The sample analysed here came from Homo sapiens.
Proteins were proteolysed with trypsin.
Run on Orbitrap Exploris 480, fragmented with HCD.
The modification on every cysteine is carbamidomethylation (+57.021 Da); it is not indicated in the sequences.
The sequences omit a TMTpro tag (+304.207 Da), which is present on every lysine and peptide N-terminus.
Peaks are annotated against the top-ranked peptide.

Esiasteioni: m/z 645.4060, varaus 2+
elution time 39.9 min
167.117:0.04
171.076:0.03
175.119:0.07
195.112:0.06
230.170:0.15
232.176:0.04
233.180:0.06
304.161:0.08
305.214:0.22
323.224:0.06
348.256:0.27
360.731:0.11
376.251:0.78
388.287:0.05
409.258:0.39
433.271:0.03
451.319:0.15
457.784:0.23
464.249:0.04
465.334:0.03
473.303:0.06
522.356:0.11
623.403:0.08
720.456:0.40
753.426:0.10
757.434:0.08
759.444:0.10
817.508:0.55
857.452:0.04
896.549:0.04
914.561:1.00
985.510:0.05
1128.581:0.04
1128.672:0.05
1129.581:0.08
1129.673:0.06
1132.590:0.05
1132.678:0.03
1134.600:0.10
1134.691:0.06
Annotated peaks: 167.12 = internal PP-CO; 195.11 = internal PP; 305.21 = tag ion; 348.26 = a(1); 360.73 = y(4) 2+; 376.25 = b(1); 409.26 = y(5) 2+; 451.32 = y(1); 457.78 = y(6) 2+; 464.25 = internal PPPTA; 473.30 = b(2); 522.36 = y(2); 623.40 = y(3); 720.46 = y(4); 817.51 = y(5); 896.55 = y(6)-H2O; 914.56 = y(6)
Top candidate: APPPTAK
Confidence: secure
Theoretical neutral mass: 1288.8000 Da | Precursor neutral mass: 1288.797 Da